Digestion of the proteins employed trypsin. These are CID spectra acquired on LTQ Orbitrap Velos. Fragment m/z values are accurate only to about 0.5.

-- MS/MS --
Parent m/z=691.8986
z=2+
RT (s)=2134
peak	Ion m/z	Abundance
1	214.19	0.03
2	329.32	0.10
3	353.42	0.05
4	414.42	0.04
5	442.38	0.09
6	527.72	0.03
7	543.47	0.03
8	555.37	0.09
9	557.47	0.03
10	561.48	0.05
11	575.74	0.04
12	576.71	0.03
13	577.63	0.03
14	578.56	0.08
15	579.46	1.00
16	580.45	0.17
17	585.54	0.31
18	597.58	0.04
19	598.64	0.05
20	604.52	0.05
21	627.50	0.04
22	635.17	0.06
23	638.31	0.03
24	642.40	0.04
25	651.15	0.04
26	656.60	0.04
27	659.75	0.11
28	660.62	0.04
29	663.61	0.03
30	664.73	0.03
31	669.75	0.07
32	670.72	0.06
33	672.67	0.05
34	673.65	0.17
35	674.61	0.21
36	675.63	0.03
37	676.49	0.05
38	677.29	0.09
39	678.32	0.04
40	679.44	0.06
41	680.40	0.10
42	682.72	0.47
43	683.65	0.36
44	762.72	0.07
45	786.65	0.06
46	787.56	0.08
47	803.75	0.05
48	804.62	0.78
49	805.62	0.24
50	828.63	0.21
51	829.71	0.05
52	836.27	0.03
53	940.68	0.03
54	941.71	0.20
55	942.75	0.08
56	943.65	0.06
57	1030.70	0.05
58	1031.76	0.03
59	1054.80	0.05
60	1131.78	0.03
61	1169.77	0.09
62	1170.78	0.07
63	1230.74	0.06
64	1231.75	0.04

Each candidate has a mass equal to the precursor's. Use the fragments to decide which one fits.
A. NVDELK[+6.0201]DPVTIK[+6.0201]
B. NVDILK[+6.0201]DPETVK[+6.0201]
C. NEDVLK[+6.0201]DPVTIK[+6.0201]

B, sequence NVDILK[+6.0201]DPETVK[+6.0201]. Count of matched b and y ions: 10 for A, 18 for B and 4 for C.

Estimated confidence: 0.99
Annotation:
- 353.42: y3 +TVK[+6.0201]
- 579.46: y5 +PE
- 828.63: y7 +K[+6.0201]D
- 941.71: y8 +L
- 1054.80: y9 +I
- 1169.77: y10 +D
- 585.54: y10++
- 635.17: y11++ +V
- 214.19: b2 +NV
- 329.32: b3 +D
- 442.38: b4 +I
- 555.37: b5 +L
- 804.62: b7 +K[+6.0201]D
- 1030.70: b9 +PE
- 1131.78: b10 +T
- 1230.74: b11 +V
- 561.48: y5-H2O
- 676.49: y6-H2O
- 786.65: b7-H2O
- 787.56: b7-NH3
- 414.42: a4
- 682.72: precursor-H2O++
- 580.45: y5 isotope
- 805.62: b7 isotope
- 829.71: y7 isotope
- 942.75: y8 isotope
- 1031.76: b9 isotope
- 1170.78: y10 isotope
- 1231.75: b11 isotope